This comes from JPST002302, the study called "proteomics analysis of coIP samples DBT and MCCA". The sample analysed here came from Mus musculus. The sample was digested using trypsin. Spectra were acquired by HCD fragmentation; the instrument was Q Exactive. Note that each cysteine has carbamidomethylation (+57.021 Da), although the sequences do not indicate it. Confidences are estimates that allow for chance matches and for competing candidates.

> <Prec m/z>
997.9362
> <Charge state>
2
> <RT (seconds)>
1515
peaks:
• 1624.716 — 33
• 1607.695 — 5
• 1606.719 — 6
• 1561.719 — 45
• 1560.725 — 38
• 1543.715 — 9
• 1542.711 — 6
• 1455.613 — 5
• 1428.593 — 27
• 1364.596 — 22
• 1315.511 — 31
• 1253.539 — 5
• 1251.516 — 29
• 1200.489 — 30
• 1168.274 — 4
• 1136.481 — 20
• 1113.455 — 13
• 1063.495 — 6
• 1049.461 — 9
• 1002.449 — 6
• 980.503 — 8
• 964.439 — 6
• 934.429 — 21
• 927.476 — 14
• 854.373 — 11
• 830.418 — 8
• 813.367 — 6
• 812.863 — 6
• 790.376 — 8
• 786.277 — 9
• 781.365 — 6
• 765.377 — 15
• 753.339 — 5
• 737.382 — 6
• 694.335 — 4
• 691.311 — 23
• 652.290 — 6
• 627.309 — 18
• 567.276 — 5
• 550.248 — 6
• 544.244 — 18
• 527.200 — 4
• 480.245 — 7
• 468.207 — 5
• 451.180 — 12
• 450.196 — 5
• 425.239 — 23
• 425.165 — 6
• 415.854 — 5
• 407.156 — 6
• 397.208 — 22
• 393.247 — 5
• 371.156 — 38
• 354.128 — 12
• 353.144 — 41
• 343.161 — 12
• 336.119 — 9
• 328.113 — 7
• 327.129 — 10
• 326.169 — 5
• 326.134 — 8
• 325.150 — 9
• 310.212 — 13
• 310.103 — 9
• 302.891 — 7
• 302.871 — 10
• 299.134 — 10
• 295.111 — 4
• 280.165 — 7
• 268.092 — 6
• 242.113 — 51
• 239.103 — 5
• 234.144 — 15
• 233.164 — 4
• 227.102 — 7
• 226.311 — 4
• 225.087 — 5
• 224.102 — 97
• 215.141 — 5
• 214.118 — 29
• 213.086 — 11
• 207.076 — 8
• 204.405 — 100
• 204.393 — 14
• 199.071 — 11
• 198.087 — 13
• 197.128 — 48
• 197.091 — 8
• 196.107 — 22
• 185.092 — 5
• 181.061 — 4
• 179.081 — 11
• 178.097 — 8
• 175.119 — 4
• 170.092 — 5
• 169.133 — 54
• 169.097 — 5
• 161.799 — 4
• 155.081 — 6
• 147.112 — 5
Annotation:
y1 +K: 147.112
y2 +S: 234.144
y3 +Y: 397.208
y4 +M[+15.9949]: 544.244
y5 +F: 691.311
y6 +Y: 854.373
y9 +DGS: 1113.455
y10 +S: 1200.489
y11 +D: 1315.511
y12 +L: 1428.593
y14 +PV: 1624.716
y14^2+: 812.863
b2 +[+26.0157]-NT: 242.113
b3 +E: 371.156
b4 +P: 468.207
b5 +V: 567.276
y4-CH4SO: 480.245
y5-CH4SO: 627.309
y6-CH4SO: 790.376
y8-CH4SO: 934.429
y9-CH4SO: 1049.461
y10-CH4SO: 1136.481
y11-CH4SO: 1251.516
y12-CH4SO: 1364.596
y14-CH4SO: 1560.725
y14-H2O: 1606.719
y14-NH3: 1607.695
b2-H2O: 224.102
b2-NH3: 225.087
b3-H2O: 353.144
b3-NH3: 354.128
b4-H2O: 450.196
b4-NH3: 451.180
b5-NH3: 550.248
a2: 214.118
a3: 343.161
internal PVL: 310.212
internal EPV: 326.169
internal PVLD: 425.239
y14^2+ iso1: 813.367
y14-CH4SO iso1: 1561.719
Candidates:
* [+26.0157]-NTEPVLDSDGSYFM[+15.9949]YSK | 75%
Observed mass: 1993.858 Da